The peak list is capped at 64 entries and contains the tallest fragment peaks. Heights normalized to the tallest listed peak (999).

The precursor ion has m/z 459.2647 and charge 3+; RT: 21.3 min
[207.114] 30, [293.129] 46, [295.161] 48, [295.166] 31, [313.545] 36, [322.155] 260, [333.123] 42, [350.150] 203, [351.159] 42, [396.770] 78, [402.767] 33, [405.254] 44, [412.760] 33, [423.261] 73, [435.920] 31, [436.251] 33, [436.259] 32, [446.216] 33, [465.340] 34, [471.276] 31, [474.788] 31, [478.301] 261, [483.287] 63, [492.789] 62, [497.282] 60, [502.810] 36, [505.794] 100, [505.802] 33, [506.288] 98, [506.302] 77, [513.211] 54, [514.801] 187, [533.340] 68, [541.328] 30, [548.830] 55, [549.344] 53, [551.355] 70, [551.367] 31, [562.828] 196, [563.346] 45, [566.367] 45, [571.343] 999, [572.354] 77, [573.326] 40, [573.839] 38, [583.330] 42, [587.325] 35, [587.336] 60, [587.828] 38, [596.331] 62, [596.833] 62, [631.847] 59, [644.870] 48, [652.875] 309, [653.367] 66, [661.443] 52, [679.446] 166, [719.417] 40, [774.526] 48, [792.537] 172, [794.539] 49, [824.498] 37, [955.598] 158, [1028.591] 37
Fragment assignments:
- 571.34: y8^2
- 652.88: y9^2
- 478.30: y7^2
- 322.16: internal YW-28
- 350.15: internal YW
- 562.83: y8-17^2
- 792.54: y6
- 679.45: y5
- 955.60: y7
- 396.77: y6^2
- 423.26: y3
- 551.36: y4
- 513.21: internal YWY
- 295.17: y2
- 207.11: a2
Candidates:
1. AYWYLKKKYI, very strong
Monoisotopic mass: 1374.7700 Da
Backbone bonds with an ion: 8 of 9
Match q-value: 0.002
Source protein: Ganglioside-induced differentiation-associated protein 1-like 1 (Gdap1l1, Q8VE33)
Residues the ladder does not order: Y9-I10

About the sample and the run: The sample was sourced from Mus musculus. Experimental condition: material: cerebellum; extract: endogenous peptide extract. No protease step here; the peptides were measured undigested. Run on timsTOF HT.